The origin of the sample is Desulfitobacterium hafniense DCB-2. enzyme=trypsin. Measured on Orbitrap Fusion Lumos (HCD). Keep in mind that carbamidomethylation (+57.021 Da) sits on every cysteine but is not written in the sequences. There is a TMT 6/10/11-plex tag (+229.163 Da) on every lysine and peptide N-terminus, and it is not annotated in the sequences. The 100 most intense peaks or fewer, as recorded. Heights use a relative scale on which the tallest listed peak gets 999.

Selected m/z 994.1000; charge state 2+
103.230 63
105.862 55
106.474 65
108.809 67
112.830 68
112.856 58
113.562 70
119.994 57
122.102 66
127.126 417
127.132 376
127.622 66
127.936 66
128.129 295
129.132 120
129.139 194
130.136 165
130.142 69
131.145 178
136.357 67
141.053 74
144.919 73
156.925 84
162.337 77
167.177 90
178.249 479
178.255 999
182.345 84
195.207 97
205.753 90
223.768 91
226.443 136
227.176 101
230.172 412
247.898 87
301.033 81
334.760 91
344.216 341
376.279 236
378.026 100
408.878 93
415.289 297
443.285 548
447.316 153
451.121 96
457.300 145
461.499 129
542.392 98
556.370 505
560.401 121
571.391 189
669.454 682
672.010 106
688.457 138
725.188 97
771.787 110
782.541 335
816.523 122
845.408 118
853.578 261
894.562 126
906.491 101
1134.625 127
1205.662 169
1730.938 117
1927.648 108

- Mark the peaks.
  669.45 b4
443.29 b2
556.37 b3
127.13 reporter
230.17 tag ion
127.13 reporter
344.22 b1
782.54 b5
415.29 a2
128.13 reporter
853.58 b6
376.28 y1
129.14 reporter
131.15 reporter
1205.66 y11
130.14 reporter
447.32 y2
688.46 y5
1134.63 y10
816.52 y7
560.40 y3
129.13 reporter
227.18 internal LL
542.39 y3-H2O
130.14 reporter

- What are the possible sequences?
  * NVLLLATGCGAGALAK (99%)